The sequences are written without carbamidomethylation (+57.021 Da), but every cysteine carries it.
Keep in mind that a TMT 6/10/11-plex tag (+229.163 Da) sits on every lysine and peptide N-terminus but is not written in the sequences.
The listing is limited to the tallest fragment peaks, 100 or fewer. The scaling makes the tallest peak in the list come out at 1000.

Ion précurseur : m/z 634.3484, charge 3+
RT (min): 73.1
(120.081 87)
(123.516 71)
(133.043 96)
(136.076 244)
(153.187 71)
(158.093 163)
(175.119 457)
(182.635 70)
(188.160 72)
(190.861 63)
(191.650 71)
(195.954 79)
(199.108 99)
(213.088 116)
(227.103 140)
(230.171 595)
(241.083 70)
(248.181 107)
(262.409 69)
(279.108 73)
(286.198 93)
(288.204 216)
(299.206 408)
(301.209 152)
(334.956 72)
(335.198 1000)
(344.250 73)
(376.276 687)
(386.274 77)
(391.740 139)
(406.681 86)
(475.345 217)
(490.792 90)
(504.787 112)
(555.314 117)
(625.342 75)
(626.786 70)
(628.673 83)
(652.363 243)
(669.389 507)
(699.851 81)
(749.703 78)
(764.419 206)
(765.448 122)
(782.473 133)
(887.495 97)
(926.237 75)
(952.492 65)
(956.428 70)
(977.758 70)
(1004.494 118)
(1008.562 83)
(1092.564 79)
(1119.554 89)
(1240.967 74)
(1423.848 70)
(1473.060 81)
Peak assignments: [(376.276, "y1 +K"), (475.345, "y2 +V"), (764.419, "y4 +EC"), (1119.554, "y7 +PEE"), (386.274, "b1 +R"), (669.389, "b4 +APD"), (335.198, "b4^2"), (782.473, "b5 +L"), (391.740, "b5^2"), (1008.562, "b7 +PE"), (504.787, "b7^2"), (1004.494, "y6-H2O"), (652.363, "b4-NH3"), (765.448, "b5-NH3"), (628.673, "precursor-NH3^3"), (199.108, "internal PE-CO"), (213.088, "internal PD"), (227.103, "internal PE"), (133.043, "imm(C(cam))"), (230.171, "cleaved tag")]
Suggested sequence: RAPDLPEEECVK [99%]
Mods: only the fixed ones
Elemental formula: C76[13C]8H139N19[15N]2O26S
Calculated mass: 1900.0130 Da
Matched intensity: 55%
Bond coverage: 7 of 11
Protein's organism: Mus musculus

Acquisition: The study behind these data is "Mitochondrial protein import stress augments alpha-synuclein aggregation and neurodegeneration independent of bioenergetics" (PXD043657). Origin (species): Mus musculus. Sample conditions: material: spinal cord, Triton X-100 insoluble fraction; extract: 0.5% Triton X-100 insoluble fraction. The digest was prepared with trypsin. Instrument = Orbitrap Fusion Lumos.